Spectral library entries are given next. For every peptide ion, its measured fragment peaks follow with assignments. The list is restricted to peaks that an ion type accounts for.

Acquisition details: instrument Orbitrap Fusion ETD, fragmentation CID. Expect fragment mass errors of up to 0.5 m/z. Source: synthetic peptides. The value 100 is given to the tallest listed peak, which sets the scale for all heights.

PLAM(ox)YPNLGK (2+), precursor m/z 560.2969
183.02 21 a2
204.06 8 y2
211.10 16 b2
282.12 14 b3
429.10 10 b4
455.30 8 y8(2+)
511.58 11 y9(2+)
528.29 94 y5
529.32 7 y5+i
551.07 19 precursor-H2O(2+)
592.24 12 b5
691.28 28 y6
692.26 5 y6+i
803.20 6 b7
838.27 24 y7
839.23 7 y7+i
909.32 100 y8
910.35 23 y8+i
916.36 13 b8
917.49 3 b8+i
956.36 4 b9-NH3
973.24 6 b9
1022.53 10 y9
Match confidence: 99%

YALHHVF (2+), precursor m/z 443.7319
165.97 14 y1
207.07 35 a2
218.05 6 b2-NH3
235.04 32 b2
265.06 15 y2
326.65 27 y5(2+)
361.25 100 b6(2+)
402.23 18 y3
434.47 43 precursor-H2O(2+)
485.22 8 b4
539.19 29 y4
540.12 6 y4+i
622.24 36 b5
623.19 10 b5+i
652.26 58 y5
653.25 14 y5+i
721.32 37 b6
722.31 9 b6+i
723.32 11 y6
Match confidence: 99%

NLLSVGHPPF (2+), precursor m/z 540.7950
200.14 17 a2
228.05 25 b2
313.15 7 a3
341.19 51 b3
360.09 27 y3
410.17 8 b4-H2O
427.12 13 y8(2+)
428.14 17 b4
483.97 9 y9(2+)
497.25 8 y4
509.24 29 b5-H2O
527.16 10 b5
531.59 49 precursor-H2O(2+)
554.22 40 y5
555.17 8 y5+i
653.29 24 y6
721.31 21 b7
740.25 100 y7
741.25 26 y7+i
853.39 73 y8
854.35 26 y8+i
Match confidence: 99%

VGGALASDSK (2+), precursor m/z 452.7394
156.97 15 b2
214.04 10 b3
217.10 17 y2-NH3
234.09 20 y2
257.08 22 a4
285.05 26 b4
370.15 27 a5
398.16 46 b5
436.10 47 y4
443.47 70 precursor-H2O(2+)
469.18 16 b6
507.17 100 y5
508.15 14 y5+i
556.20 14 b7
620.22 72 y6
621.26 16 y6+i
671.24 24 b8
748.31 55 y8
749.32 12 y8+i
805.30 50 y9
806.25 16 y9+i
Match confidence: 99%